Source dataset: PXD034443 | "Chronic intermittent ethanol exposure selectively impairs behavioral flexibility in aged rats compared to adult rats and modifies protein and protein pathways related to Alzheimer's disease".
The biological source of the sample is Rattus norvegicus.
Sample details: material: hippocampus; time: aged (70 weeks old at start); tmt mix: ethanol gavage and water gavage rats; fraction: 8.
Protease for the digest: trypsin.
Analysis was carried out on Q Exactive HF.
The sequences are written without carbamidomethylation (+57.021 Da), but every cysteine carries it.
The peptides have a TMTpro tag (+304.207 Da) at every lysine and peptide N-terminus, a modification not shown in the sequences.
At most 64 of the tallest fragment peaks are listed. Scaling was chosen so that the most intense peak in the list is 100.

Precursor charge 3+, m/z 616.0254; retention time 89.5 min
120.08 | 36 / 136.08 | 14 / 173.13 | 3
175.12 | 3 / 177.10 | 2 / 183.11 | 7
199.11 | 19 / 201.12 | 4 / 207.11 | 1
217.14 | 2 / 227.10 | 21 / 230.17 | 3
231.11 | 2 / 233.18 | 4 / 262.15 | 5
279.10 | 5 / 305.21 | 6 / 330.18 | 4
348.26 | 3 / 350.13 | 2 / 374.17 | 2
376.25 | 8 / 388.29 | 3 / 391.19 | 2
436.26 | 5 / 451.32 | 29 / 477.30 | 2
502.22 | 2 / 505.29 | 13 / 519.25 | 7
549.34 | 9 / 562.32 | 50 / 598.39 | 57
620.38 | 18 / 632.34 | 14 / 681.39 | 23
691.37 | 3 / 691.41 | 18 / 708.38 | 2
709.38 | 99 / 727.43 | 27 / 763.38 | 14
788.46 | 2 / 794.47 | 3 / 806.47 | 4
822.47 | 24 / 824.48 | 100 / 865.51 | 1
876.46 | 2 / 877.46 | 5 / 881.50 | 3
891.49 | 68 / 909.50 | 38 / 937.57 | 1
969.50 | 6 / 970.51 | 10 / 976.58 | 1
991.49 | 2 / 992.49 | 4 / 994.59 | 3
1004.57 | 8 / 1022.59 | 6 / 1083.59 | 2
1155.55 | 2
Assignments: 451.32 y1 | 598.39 y2 | 727.43 y3 | 824.48 y4 | 937.57 y5 | 376.25 b1 | 505.29 b2 | 562.32 b3 | 709.38 b4 | 822.47 b5 | 909.50 b6 | 1022.59 b7 | 806.47 y4-18 | 691.37 b4-18 | 891.49 b6-18 | 1004.57 b7-18 | 348.26 a1 | 477.30 a2 | 681.39 a4 | 794.47 a5 | 881.50 a6 | 994.59 a7 | 173.13 int(IS-28) | 183.11 int(IS-18) | 199.11 int(PE-28) | 201.12 int(IS) | 227.10 int(PE) | 374.17 int(PEF) | 120.08 immonium F | 305.21 whole tag
Interpretation: AEGFISLPEFK (0.99)
PTMs: only the fixed ones
Theoretical neutral mass: 1845.0533 Da
Precursor mass error: +0.6 ppm
Share of listed intensity explained: 79%
Backbone bonds with an ion: 10 of 10
Source protein: Connector enhancer of kinase suppressor of ras 2 (Cnksr2, Q9Z1T4)
Protein positions: 614-624
Precursor neutral mass: 1845.054 Da
Likely also present: MLAAYDLMIQESR (3+), giving 175.12 y1 | 262.15 y2 | 391.19 y3 | 519.25 y4 | 549.34 b2 | 620.38 b3 | 632.34 y5 | 691.41 b4 | 763.38 y6 | 876.46 y7 | 969.50 b6 | 991.49 y8